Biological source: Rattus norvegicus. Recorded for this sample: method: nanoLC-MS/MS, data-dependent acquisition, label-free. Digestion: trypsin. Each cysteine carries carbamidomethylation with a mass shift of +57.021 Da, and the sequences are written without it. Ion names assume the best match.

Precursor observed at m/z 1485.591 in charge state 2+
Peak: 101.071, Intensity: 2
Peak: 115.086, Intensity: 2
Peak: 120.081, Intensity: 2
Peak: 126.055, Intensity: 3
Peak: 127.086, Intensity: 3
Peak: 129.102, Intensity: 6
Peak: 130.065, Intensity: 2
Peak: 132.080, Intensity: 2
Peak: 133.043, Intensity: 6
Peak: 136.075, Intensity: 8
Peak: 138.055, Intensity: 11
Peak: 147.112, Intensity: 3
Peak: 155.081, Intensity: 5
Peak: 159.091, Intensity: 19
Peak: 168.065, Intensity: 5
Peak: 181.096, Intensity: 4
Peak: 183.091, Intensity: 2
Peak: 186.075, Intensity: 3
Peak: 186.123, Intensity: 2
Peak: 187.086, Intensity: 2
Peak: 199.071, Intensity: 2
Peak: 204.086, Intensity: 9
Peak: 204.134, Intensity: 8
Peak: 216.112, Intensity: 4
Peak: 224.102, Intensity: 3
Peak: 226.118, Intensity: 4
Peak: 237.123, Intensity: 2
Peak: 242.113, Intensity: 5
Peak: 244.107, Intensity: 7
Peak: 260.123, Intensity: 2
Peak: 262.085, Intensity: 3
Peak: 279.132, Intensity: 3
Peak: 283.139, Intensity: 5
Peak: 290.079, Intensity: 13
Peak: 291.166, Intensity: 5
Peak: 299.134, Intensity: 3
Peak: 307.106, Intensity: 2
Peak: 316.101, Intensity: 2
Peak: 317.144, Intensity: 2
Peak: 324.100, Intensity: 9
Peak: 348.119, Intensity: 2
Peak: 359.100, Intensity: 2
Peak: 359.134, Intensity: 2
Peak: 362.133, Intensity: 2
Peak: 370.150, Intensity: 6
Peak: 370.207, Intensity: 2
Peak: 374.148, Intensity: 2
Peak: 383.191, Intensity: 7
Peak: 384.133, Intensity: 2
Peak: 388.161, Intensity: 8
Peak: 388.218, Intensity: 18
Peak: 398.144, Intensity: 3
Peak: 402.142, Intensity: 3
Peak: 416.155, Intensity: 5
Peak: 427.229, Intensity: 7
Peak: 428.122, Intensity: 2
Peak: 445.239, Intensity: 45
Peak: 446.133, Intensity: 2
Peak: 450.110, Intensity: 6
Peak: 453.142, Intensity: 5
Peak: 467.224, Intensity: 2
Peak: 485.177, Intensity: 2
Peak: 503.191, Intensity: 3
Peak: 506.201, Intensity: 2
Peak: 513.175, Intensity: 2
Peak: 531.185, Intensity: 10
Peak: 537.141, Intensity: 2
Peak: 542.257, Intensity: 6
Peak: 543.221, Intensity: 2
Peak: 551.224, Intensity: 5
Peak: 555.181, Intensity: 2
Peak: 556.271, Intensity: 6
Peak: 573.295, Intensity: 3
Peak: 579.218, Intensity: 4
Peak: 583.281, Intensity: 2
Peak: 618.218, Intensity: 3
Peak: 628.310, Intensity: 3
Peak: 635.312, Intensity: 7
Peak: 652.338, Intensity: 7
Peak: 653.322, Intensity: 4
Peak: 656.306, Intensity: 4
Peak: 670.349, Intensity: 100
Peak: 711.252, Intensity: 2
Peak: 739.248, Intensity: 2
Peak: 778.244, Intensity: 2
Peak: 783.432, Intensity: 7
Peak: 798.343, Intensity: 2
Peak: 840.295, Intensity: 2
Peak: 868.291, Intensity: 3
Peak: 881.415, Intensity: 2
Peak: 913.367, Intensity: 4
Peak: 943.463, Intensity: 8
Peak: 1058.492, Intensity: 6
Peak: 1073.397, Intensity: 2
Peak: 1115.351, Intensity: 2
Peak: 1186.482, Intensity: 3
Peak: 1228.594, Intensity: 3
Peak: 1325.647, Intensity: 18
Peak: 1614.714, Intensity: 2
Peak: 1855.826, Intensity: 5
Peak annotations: 147.11 is y1 | 204.13 is y2 | 291.17 is y3 | 388.22 is y4 | 445.24 is y5 | 573.30 is y6 | 670.35 is y7 | 783.43 is y8 | 943.46 is y9 | 1058.49 is y10 | 1228.59 is y12 | 1325.65 is y13 | 1614.71 is y15 | 1855.83 is y18 | 416.16 is b4 | 579.22 is b5 | 739.25 is b6 | 868.29 is b7 | 1115.35 is b9 | 129.10 is y1-H2O | 186.12 is y2-H2O | 370.21 is y4-H2O | 427.23 is y5-H2O | 556.27 is y6-NH3 | 652.34 is y7-H2O | 653.32 is y7-NH3 | 398.14 is b4-H2O | 388.16 is a4 | 551.22 is a5 | 711.25 is a6 | 840.30 is a7 | 127.09 is int(PG-CO) | 155.08 is int(PG) | 216.11 is int(GW-CO) | 224.10 is int(SPG-H2O) | 226.12 is int(PQ) | 242.11 is int(SPG) | 244.11 is int(GW) | 262.09 is int(CE-CO) | 283.14 is int(PQG) | 290.08 is int(CE) | 299.13 is int(GPSG) | 324.10 is int(YC) | 359.13 is int(DGW) | 383.19 is int(PGLD) | 402.14 is int(CSPG) | 450.11 is int(CEC) | 453.14 is int(YCE) | 467.22 is int(PQGPS) | 531.19 is int(PGSCE) | 537.14 is int(CECS) | 543.22 is int(PGLDC) | 656.31 is int(PGLDCL) | 101.07 is Imm-Q | 133.04 is Imm-C(cam) | 136.08 is Imm-Y | 159.09 is Imm-W
Leading candidate: GDGWYCECSPGSCEPGLDCLPQGPSGK (confident, 99%)
Modified residues: only the fixed ones
Molecular formula: C122H180N34O45S4
Calculated monoisotopic mass: 2969.1725 Da
Explained intensity: 78%
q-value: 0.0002
Source protein: Uromodulin (Umod, A6I8L1)
Position in protein: 184-210
Protein's organism: Rattus norvegicus
Observed mass: 2969.167 Da